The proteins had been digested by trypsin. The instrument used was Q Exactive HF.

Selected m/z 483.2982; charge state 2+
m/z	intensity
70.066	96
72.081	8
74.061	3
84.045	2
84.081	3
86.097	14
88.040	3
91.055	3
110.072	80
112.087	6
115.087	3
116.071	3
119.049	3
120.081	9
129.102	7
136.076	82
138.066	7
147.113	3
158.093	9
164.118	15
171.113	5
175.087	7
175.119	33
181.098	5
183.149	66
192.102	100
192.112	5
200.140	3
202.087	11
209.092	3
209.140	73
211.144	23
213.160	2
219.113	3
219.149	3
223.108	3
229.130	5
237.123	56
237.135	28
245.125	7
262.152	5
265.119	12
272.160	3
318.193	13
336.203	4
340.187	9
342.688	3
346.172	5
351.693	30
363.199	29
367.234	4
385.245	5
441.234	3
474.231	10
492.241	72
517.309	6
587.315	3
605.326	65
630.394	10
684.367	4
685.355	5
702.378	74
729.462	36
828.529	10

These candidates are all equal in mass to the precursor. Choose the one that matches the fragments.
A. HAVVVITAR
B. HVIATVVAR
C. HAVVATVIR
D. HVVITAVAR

HVVITAVAR, listed as D. In terms of matched b and y ions, the counts are 2 for A, 4 for B, 2 for C and 7 for D.

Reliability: confident, 99%
What each peak is: 72.081 Imm-V | 74.061 Imm-T | 86.097 Imm-L/I | 110.072 Imm-H | 112.087 Imm-R-NH3 | 158.093 y1-NH3 | 175.119 y1 | 209.140 a2 | 229.130 y2-NH3 | 237.135 b2 | 272.160 internal TAV | 318.193 b3-H2O | 336.203 b3 | 385.245 internal VITA | 517.309 y5 | 630.394 y6 | 729.462 y7 | 828.529 y8